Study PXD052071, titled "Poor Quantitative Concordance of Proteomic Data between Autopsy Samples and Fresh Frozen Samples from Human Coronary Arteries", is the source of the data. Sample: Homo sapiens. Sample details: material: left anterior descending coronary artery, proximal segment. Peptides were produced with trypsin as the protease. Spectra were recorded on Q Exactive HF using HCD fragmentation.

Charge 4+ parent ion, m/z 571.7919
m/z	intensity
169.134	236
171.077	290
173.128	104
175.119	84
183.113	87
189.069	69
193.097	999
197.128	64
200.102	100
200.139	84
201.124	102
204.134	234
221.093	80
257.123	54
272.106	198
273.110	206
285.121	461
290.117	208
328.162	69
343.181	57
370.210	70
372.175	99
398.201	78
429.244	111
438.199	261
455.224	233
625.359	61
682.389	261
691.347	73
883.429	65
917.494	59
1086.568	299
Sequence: AKLDAFFALEGFPTEPNSSSR
Estimated probability: 40%
Other candidates: QQQTVFIHPNSSLFEQQPR (prob. 20%)
More than one sequence is compatible with the scan.
Peak identities for the leading candidate:
169.134	236	n/a
171.077	290	n/a
173.128	104	n/a
175.119	84	y1
183.113	87	b2-NH3
189.069	69	n/a
193.097	999	n/a
197.128	64	n/a
200.102	100	n/a
200.139	84	b2
201.124	102	n/a
204.134	234	n/a
221.093	80	n/a
257.123	54	n/a
272.106	198	n/a
273.110	206	n/a
285.121	461	n/a
290.117	208	n/a
328.162	69	n/a
343.181	57	n/a
370.210	70	n/a
372.175	99	n/a
398.201	78	n/a
429.244	111	n/a
438.199	261	n/a
455.224	233	n/a
625.359	61	n/a
682.389	261	n/a
691.347	73	n/a
883.429	65	n/a
917.494	59	n/a
1086.568	299	n/a